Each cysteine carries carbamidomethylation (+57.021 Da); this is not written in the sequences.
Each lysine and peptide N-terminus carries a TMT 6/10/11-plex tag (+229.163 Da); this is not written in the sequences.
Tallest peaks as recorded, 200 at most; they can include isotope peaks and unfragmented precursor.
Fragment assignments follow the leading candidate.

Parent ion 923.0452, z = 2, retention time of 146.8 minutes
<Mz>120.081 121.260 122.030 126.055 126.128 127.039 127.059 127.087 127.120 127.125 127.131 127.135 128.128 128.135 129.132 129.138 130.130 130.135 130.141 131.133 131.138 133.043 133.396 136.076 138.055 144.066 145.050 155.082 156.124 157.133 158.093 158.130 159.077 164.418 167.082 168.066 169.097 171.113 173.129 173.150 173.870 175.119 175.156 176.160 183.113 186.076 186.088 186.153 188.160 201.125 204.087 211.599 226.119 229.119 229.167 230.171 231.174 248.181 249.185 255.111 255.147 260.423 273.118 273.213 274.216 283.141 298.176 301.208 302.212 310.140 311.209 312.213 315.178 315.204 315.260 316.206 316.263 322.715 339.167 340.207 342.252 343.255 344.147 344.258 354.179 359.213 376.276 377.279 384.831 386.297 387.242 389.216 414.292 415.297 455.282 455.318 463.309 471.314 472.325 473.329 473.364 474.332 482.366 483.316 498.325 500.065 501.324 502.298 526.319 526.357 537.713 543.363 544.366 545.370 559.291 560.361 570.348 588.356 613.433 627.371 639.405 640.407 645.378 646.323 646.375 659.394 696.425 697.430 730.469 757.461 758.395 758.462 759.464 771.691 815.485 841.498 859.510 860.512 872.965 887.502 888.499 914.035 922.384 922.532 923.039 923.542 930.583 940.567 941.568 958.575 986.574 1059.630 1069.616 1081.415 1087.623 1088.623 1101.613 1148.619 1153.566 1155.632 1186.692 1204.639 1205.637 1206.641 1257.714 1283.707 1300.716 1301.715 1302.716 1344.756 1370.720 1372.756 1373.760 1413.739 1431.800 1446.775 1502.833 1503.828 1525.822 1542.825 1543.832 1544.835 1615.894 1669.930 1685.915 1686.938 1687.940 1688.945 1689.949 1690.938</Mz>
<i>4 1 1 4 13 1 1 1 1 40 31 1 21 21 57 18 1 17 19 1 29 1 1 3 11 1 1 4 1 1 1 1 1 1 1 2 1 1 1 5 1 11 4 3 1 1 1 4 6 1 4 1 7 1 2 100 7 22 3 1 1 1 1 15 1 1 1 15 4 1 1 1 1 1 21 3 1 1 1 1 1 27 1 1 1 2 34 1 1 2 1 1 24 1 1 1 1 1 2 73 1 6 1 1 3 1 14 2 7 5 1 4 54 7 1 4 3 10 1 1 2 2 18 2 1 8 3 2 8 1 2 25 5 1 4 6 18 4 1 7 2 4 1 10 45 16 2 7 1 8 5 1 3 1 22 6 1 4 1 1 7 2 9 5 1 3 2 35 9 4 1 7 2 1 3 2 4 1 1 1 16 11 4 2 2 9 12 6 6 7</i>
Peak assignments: 376.276 = y1+ +K | 473.329 = y2+ +P | 544.366 = y3+ +A | 659.394 = y4+ +D | 887.502 = y6+ +EV | 986.574 = y7+ +V | 1344.756 = y11+ | 1431.800 = y12+ +S | 1502.833 = y13+ +A | 343.255 = b1+ +I | 414.292 = b2+ +A | 501.324 = b3+ +S | 588.356 = b4+ +S | 645.378 = b5+ +G | 758.462 = b6+ +L | 859.510 = b7+ +T | 958.575 = b8+ +V | 1087.623 = b9+ +E | 1186.692 = b10+ +V | 1301.715 = b11+ +D | 1372.756 = b12+ +A | 455.318 = y2-H2O+ | 526.357 = y3-H2O+ | 483.316 = b3-H2O+ | 570.348 = b4-H2O+ | 627.371 = b5-H2O+ | 841.498 = b7-H2O+ | 940.567 = b8-H2O+ | 1069.616 = b9-H2O+ | 1283.707 = b11-H2O+ | 315.260 = a1+ | 386.297 = a2+ | 560.361 = a4+ | 730.469 = a6+ | 930.583 = a8+ | 1059.630 = a9+ | 914.035 = parent-H2O++ | 923.039 = parent++ | 159.077 = int(AS) | 169.097 = int(AP) | 171.113 = int(GL) | 173.129 = int(TV-CO) | 183.113 = int(TV-H2O) | 201.125 = int(TV) | 229.119 = int(VE) | 344.147 = int(EVD) | 230.171 = tag ion | 126.128 = tag reporter | 127.120 = tag reporter | 127.125 = tag reporter | 127.131 = tag reporter | 127.135 = tag reporter | 128.128 = tag reporter | 128.135 = tag reporter | 129.132 = tag reporter | 129.138 = tag reporter | 130.130 = tag reporter | 130.135 = tag reporter | 130.141 = tag reporter | 131.133 = tag reporter | 131.138 = tag reporter | 231.174 = tag ion iso1 | 316.263 = a1+ iso1 | 344.258 = b1+ iso1 | 377.279 = y1+ iso1 | 415.297 = b2+ iso1 | 474.332 = y2+ iso1 | 545.370 = y3+ iso1 | 759.464 = b6+ iso1 | 860.512 = b7+ iso1 | 888.499 = y6+ iso1 | 923.542 = parent++ iso1 | 941.568 = b8-H2O+ iso1 | 1088.623 = b9+ iso1 | 1302.716 = b11+ iso1 | 1373.760 = b12+ iso1 | 1503.828 = y13+ iso1
Peptide candidates:
- IASSGLTVEVDAPK, 90%
Modified residues: only the fixed ones
Formula: C76[13C]8H143N17[15N]2O26
Monoisotopic mass: 1844.0661 Da
Mass error: +5.3 ppm
Share of listed intensity explained: 74%
Bonds covered: 13 of 13
Taxon: Homo sapiens
Observed mass: 1844.076 Da
Order taken from the database: none

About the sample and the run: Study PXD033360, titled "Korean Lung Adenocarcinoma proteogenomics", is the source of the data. Source organism: Homo sapiens. Experimental condition: material: lung tissue; clinical group: never-smoker lung adenocarcinoma without EGFR or ALK alteration; extract: tryptic peptides, high-pH reversed-phase fraction, global proteome; fraction: 20. The proteins had been digested by trypsin. Fragmentation by HCD; spectra measured on Q Exactive.